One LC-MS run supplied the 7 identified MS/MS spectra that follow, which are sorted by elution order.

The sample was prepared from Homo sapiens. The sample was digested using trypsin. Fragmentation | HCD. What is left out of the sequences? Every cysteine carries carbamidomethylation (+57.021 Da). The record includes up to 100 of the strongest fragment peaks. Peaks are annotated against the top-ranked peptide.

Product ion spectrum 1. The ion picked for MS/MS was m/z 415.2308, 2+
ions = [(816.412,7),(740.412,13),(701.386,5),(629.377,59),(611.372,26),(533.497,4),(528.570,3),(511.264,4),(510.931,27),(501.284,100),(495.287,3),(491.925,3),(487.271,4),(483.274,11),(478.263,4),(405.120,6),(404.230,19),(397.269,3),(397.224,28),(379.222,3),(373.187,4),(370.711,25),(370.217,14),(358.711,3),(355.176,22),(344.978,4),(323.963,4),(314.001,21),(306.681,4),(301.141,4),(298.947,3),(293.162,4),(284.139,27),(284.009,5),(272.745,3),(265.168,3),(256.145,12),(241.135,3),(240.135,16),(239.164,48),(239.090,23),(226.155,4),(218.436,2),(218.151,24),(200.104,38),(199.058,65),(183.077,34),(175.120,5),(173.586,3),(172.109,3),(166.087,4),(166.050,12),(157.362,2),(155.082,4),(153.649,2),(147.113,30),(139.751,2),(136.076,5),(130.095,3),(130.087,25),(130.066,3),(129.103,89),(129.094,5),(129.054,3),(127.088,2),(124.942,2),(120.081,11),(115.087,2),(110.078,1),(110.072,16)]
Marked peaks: 147.11 (y1 +K), 218.15 (y2 +A), 404.23 (y3 +W), 501.28 (y4 +P), 629.38 (y5 +K), 379.22 (y6++ +Q), 200.10 (b2 +AQ), 129.10 (y1-H2O), 130.09 (y1-NH3), 483.27 (y4-H2O), 306.68 (y5-NH3++), 740.41 (y6-NH3), 370.71 (y6-NH3++), 183.08 (b2-NH3), 172.11 (a2), 355.18 (int PWA)
Proposed sequence: AQKPWAK selected as M+1
Match probability: 90%
Explained intensity: 51%
Cleavages seen: 6 of 6

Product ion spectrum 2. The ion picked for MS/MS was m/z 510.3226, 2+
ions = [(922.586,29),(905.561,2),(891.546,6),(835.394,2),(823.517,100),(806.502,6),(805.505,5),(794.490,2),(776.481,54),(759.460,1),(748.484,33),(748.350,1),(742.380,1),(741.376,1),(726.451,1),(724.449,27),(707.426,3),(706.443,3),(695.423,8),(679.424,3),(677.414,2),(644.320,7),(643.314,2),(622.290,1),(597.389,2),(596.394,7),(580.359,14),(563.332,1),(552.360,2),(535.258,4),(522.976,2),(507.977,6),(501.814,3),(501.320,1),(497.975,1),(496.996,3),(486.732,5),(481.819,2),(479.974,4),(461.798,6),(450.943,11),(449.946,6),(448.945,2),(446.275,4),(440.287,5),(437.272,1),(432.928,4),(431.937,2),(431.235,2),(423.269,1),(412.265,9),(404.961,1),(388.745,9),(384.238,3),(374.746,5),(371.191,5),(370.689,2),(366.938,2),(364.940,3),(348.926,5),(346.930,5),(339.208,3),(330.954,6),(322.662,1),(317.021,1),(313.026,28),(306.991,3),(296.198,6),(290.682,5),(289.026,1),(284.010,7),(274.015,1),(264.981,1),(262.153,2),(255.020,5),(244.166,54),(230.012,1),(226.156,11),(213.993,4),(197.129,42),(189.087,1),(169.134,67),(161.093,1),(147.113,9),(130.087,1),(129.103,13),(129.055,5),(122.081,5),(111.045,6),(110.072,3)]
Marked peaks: 147.11 (y1 +K), 244.17 (y2 +P), 440.29 (y4 +PV), 596.39 (y5 +R), 724.45 (y6 +Q), 823.52 (y7 +V), 412.27 (y7++), 922.59 (y8 +V), 461.80 (y8++), 197.13 (b2 +PV), 296.20 (b3 +V), 580.36 (b5 +QR), 290.68 (b5++), 677.41 (b6 +P), 339.21 (b6++), 776.48 (b7 +V), 388.75 (b7++), 437.27 (b8++ +P), 129.10 (y1-H2O), 130.09 (y1-NH3), 226.16 (y2-H2O), 707.43 (y6-NH3), 905.56 (y8-NH3), 563.33 (b5-NH3), 759.46 (b7-NH3), 169.13 (a2), 552.36 (a5), 748.48 (a7), 501.32 (parent-H2O++), 501.81 (parent-NH3++), 384.24 (int VQR)
Proposed sequence: PVVQRPVPK
Match probability: 99%
Explained intensity: 71%
Cleavages seen: 8 of 8

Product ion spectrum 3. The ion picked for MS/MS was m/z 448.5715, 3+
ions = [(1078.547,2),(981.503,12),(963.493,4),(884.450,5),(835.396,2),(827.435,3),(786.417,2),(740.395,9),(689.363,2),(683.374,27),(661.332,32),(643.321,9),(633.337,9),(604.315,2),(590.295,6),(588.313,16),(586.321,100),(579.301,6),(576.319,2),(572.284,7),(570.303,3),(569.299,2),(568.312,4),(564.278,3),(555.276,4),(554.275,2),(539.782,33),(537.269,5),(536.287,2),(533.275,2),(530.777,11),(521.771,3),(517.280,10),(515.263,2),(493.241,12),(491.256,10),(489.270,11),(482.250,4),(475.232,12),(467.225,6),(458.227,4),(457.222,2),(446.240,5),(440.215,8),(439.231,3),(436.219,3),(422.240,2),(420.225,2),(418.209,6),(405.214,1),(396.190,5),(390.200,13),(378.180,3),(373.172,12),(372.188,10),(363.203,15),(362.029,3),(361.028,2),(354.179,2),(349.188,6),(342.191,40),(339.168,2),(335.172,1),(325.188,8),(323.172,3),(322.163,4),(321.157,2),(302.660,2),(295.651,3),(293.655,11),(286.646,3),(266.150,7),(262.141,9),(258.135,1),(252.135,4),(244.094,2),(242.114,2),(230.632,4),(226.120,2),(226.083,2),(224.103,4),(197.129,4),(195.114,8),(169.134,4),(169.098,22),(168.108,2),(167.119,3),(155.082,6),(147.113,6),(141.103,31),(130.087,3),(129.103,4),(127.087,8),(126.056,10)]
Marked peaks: 147.11 (y1 +K), 262.14 (y2 +D), 390.20 (y3 +Q), 489.27 (y4 +V), 586.32 (y5 +P), 683.37 (y6 +P), 342.19 (y6++), 740.40 (y7 +G), 827.44 (y8 +S), 884.45 (y9 +G), 981.50 (y10 +P), 491.26 (y10++), 1078.55 (y11 +P), 539.78 (y11++), 588.31 (y12++ +P), 169.10 (b2 +AP), 266.15 (b3 +P), 363.20 (b4 +P), 517.28 (b6 +PG), 604.32 (b7 +S), 661.33 (b8 +G), 129.10 (y1-H2O), 130.09 (y1-NH3), 372.19 (y3-H2O), 373.17 (y3-NH3), 568.31 (y5-H2O), 569.30 (y5-NH3), 405.21 (y8-H2O++), 963.49 (y10-H2O), 482.25 (y10-H2O++), 530.78 (y11-H2O++), 579.30 (y12-H2O++), 643.32 (b8-H2O), 141.10 (a2), 576.32 (a7), 633.34 (a8), 127.09 (int PG-CO), 155.08 (int PG), 167.12 (int PP-CO), 169.13 (int PV-CO), 195.11 (int PP), 197.13 (int PV), 224.10 (int PGS-H2O), 242.11 (int PGS), 244.09 (int QD), 252.14 (int PPG), 325.19 (int PVQ), 339.17 (int PPGS), 349.19 (int PPPG), 396.19 (int PPGSG), 422.24 (int PPVQ), 436.22 (int PPPGS), 440.22 (int PVQD), 446.24 (int PPPPG), 493.24 (int PPPGSG), 533.28 (int PPPPGS), 537.27 (int PPVQD)
Proposed sequence: APPPPGSGPPVQDK
Match probability: 99%
Explained intensity: 82%
Cleavages seen: 12 of 13

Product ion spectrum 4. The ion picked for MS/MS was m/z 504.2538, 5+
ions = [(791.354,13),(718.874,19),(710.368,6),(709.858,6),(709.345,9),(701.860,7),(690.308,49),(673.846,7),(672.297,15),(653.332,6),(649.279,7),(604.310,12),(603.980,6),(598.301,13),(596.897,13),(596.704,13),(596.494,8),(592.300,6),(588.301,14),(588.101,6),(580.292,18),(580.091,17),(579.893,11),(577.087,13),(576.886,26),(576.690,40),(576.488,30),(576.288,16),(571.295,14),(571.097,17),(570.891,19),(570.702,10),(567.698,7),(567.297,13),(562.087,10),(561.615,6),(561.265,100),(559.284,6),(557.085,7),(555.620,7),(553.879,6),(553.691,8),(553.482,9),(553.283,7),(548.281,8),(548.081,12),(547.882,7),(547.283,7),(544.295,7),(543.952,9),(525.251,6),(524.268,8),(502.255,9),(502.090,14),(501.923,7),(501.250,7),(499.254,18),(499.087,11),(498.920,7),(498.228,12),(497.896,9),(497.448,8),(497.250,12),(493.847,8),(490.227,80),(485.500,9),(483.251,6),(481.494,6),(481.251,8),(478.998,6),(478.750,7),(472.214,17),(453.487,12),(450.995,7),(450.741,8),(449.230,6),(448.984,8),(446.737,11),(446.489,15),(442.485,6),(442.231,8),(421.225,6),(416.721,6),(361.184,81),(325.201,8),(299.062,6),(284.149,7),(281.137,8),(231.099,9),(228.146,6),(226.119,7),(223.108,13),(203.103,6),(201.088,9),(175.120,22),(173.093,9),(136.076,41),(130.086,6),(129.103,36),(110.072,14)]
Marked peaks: 175.12 (y1 +R), 361.18 (y3 +GE), 490.23 (y4 +E), 561.27 (y5 +A), 281.14 (y5++), 690.31 (y6 +E), 791.35 (y7 +T), 598.30 (y16+++), 284.15 (b5++), 472.21 (y4-H2O), 672.30 (y6-H2O), 673.85 (b13-NH3++), 325.20 (int RPA), 110.07 (immonium H), 136.08 (immonium Y)
Proposed sequence: KTAEHTGEGRPAKLSYTEAEGER
Match probability: 90%
Explained intensity: 35%
Cleavages seen: 8 of 22

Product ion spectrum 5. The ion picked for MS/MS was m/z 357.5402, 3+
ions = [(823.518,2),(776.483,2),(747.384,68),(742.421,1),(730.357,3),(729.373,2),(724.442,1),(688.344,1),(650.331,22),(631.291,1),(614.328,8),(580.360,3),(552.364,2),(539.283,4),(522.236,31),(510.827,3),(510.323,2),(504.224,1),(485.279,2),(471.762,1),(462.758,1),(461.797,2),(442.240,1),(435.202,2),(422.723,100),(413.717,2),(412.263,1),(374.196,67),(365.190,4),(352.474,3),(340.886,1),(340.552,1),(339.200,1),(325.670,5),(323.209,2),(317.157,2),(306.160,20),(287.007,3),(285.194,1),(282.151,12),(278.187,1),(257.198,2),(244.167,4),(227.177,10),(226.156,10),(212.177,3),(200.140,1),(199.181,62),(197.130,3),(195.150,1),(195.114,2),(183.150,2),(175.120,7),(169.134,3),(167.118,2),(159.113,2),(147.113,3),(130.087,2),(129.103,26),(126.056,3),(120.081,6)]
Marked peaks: 175.12 (y1 +R), 306.16 (y2 +M), 435.20 (y3 +E), 522.24 (y4 +S), 650.33 (y5 +K), 325.67 (y5++), 747.38 (y6 +P), 374.20 (y6++), 422.72 (y7++ +P), 282.15 (y7+++), 227.18 (b2 +II), 504.22 (y4-H2O), 317.16 (y5-NH3++), 729.37 (y6-H2O), 730.36 (y6-NH3), 365.19 (y6-H2O++), 413.72 (y7-H2O++), 199.18 (a2), 167.12 (int PP-CO), 195.11 (int PP), 226.16 (int PK), 323.21 (int PPK), 539.28 (int PPKSE)
Proposed sequence: IIPPKSEMR
Match probability: 99%
Explained intensity: 80%
Cleavages seen: 7 of 8

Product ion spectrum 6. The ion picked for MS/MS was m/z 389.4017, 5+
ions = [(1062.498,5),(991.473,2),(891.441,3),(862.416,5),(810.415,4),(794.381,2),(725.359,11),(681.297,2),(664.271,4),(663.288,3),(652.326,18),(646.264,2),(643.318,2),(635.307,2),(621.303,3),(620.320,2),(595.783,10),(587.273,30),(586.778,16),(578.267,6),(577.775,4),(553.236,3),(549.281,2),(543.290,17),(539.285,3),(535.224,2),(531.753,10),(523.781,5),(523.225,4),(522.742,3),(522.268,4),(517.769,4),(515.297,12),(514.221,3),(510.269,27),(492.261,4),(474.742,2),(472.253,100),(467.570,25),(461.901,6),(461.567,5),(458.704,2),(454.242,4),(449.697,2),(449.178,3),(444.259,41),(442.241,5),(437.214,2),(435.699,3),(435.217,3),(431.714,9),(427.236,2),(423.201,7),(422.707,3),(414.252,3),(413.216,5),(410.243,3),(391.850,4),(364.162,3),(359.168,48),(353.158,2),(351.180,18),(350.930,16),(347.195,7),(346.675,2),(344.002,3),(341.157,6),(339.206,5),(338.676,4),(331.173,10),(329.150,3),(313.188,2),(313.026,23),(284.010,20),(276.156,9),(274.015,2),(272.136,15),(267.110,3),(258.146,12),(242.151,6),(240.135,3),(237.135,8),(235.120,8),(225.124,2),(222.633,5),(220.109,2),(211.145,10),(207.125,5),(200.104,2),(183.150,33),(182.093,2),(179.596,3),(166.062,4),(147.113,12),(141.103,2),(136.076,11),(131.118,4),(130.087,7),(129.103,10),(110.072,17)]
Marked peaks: 147.11 (y1 +K), 276.16 (y2 +E), 413.22 (y3 +H), 510.27 (y4 +P), 725.36 (y6 +SQ), 862.42 (y7 +H), 431.71 (y7++), 1062.50 (y9 +AE), 531.75 (y9++), 595.78 (y10++ +Q), 652.33 (y11++ +L), 435.22 (y11+++), 467.57 (y12+++ +P), 272.14 (b2 +RD), 359.17 (b3 +S), 472.25 (b4 +L), 543.29 (b5 +A), 129.10 (y1-H2O), 130.09 (y1-NH3), 258.15 (y2-H2O), 492.26 (y4-H2O), 620.32 (y5-H2O), 621.30 (y5-NH3), 422.71 (y7-H2O++), 423.20 (y7-NH3++), 586.78 (y10-H2O++), 587.27 (y10-NH3++), 643.32 (y11-H2O++), 341.16 (b3-H2O), 454.24 (b4-H2O), 331.17 (a3), 444.26 (a4), 515.30 (a5), 183.15 (int PL-CO), 200.10 (int QA), 207.13 (int PH-CO), 211.15 (int PL), 235.12 (int PH), 242.15 (int LQ), 267.11 (int EH), 313.19 (int LQA), 339.21 (int PLQ), 353.16 (int HSQ), 364.16 (int PHE), 410.24 (int APLQ), 539.29 (int PLQAE), 110.07 (immonium H)
Proposed sequence: RDSLAPLQAEHSQPHEK
Match probability: 99%
Explained intensity: 71%
Cleavages seen: 13 of 16

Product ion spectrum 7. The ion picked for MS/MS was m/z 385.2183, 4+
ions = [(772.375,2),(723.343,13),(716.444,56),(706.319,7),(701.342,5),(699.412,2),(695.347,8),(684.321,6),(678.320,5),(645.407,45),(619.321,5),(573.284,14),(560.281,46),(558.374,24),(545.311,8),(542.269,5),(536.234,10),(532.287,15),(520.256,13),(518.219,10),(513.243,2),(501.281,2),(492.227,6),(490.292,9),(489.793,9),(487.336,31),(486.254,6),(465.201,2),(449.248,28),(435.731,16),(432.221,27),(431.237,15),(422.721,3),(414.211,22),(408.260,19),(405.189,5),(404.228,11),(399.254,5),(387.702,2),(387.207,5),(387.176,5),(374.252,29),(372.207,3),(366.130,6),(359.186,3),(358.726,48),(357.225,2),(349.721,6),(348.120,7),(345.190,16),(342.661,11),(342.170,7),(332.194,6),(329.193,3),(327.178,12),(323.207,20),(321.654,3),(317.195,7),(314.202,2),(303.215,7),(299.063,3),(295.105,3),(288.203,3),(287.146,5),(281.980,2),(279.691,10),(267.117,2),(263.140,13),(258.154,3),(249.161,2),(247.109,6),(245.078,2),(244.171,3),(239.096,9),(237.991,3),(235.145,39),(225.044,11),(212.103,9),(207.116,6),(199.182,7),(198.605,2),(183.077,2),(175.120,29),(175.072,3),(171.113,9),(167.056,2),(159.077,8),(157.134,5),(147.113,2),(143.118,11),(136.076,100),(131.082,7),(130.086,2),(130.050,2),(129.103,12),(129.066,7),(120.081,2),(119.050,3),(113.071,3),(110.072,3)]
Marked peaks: 175.12 (y1 +R), 303.22 (y2 +K), 374.25 (y3 +A), 487.34 (y4 +I), 244.17 (y4++), 558.37 (y5 +A), 279.69 (y5++), 645.41 (y6 +S), 323.21 (y6++), 716.44 (y7 +A), 358.73 (y7++), 408.26 (y8++ +V), 489.79 (y9++ +Y), 258.15 (b2 +RT), 345.19 (b3 +S), 432.22 (b4 +S), 560.28 (b5 +Q), 723.34 (b6 +Y), 357.23 (y3-NH3), 314.20 (y6-H2O++), 699.41 (y7-NH3), 349.72 (y7-H2O++), 399.25 (y8-H2O++), 545.31 (y10-NH3++), 327.18 (b3-H2O), 414.21 (b4-H2O), 542.27 (b5-H2O), 706.32 (b6-NH3), 317.20 (a3), 404.23 (a4), 532.29 (a5), 695.35 (a6), 131.08 (int AS-CO), 143.12 (int VA-CO), 159.08 (int AS), 171.11 (int VA), 175.07 (int SS), 235.15 (int YV-CO), 263.14 (int YV), 136.08 (immonium Y), 490.29 (y9++ 13C)
Proposed sequence: RTSSQYVASAIAKR
Match probability: 99%
Explained intensity: 69%
Cleavages seen: 12 of 13